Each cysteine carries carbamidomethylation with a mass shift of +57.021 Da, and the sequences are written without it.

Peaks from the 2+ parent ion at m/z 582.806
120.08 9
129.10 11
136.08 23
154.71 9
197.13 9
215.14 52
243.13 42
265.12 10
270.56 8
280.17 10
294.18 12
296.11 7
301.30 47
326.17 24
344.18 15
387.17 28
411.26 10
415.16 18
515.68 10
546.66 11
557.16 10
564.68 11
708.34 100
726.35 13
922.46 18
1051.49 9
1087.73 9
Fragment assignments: y2+ = 294.18, y6+ = 708.34, y8+ = 922.46, b2+ = 243.13, b3+ = 344.18, y1-H2O+ = 129.10, b3-H2O+ = 326.17, a2+ = 215.14, internal PN(-nh3)GY = 415.16, F immonium = 120.08, Y immonium = 136.08
Potential peptides:
* IETIPN(-nh3)GYFK - speculative
Precursor neutral mass: 1163.597 Da

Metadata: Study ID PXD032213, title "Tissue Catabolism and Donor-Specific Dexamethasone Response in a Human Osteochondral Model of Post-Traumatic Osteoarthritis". Material from Homo sapiens was analysed. Sample details: material: articular cartilage; clinical group: normal (Collins grade 0-1); treatment: no treatment; time: 21 days culture; medium: low-glucose phenol red-free DMEM. Proteins were proteolysed with trypsin. Note that the data were acquired on Q Exactive HF-X with HCD fragmentation.